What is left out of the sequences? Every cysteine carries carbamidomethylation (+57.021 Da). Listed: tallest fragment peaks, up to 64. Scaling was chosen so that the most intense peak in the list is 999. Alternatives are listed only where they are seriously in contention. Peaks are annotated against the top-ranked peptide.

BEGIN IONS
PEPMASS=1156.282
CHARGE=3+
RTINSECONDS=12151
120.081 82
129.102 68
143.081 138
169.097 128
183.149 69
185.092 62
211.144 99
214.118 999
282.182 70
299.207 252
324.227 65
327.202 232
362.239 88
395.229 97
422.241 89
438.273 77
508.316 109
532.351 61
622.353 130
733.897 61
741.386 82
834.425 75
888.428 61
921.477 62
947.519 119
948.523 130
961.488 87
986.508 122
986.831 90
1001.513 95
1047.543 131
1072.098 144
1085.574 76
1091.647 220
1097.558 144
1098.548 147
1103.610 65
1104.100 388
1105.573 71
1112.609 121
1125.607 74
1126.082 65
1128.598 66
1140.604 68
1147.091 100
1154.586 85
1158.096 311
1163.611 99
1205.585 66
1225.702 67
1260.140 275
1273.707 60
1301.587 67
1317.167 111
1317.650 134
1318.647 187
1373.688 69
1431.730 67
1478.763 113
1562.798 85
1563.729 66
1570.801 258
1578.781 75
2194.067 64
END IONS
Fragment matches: y3 +SKK at 362.239; y5 +AV at 532.351; y11 at 1318.647; y12 +I at 1431.730; y13 +F at 1578.781; y18 at 2194.067; y18++ at 1097.558; y21++ +PDI at 1260.140; y22++ +N at 1317.167; y23++ +L at 1373.688; y25++ +PI at 1478.763; y27++ +PS at 1570.801; b2 +AA at 143.081; b3 +A at 214.118; b4 +L at 327.202; b13 at 1273.707; y1-H2O at 129.102; y11-NH3 at 1301.587; a4 at 299.207; internal ALP at 282.182; internal PIL at 324.227; internal LPSP at 395.229; internal PILN at 438.273; internal PSPIL at 508.316; internal PSPILN at 622.353; Imm-F at 120.081
Possible sequences:
1. AAALPSPILNPDIPYNQLFINNEWQDAVSKK [0.90]
Modifications: none; Chemical formula: C159H244N40O47; Calculated monoisotopic mass: 3465.7933 Da; Explained intensity: 49%; Backbone bonds with an ion: 13 of 30; Source protein: Aldehyde dehydrogenase X, mitochondrial (ALDH1B1, P30837); Position in protein: 22-52; Species: Homo sapiens; Observed mass: 3465.824 Da; Residues whose order the peaks leave open: P5-S6, P7-I8, P11-I13, P14-L18, N21-D26, A27-V28, S29-K31

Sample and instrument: Species sampled: Homo sapiens. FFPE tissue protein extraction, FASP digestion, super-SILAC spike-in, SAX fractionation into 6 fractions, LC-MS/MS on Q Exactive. Recorded for this sample: material: FFPE prostate tissue; extract: whole cell protein extract; method: super-SILAC spike-in, SAX fractionation, Q Exactive. These are HCD spectra.